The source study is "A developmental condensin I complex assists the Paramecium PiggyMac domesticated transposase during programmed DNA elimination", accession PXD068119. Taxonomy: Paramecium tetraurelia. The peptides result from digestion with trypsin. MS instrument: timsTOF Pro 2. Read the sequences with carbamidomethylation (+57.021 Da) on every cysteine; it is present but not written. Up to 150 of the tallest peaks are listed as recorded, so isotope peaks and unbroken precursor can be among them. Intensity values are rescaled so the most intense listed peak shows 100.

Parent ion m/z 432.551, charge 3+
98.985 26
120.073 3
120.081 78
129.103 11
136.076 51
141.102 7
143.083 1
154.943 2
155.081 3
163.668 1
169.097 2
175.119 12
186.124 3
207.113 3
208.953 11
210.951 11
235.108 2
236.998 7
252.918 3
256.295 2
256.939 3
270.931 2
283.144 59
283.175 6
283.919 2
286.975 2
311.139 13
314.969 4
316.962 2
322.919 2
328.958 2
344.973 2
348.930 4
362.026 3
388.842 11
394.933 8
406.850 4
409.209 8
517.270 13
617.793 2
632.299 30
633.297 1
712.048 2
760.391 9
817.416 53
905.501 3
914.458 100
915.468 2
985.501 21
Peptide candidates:
- FYAPGKDNVER, firm
Cleavages seen: 7 of 10; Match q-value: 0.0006; Observed mass: 1294.631 Da
Interpreted peaks: imm. F at 120.081, imm. Y at 136.076, internal AP-CO at 141.102, internal PG at 155.081, internal AP at 169.097, y_1 at 175.119, internal GK at 186.124, internal YA-CO at 207.113, internal YA at 235.108, a_2 at 283.144, internal PGK at 283.175, b_2 at 311.139, y_7^2 at 409.209, y_4 at 517.270, y_5 at 632.299, y_5 M+1 at 633.297, y_6 at 760.391, y_7 at 817.416, y_8 at 914.458, y_8 M+1 at 915.468, y_9 at 985.501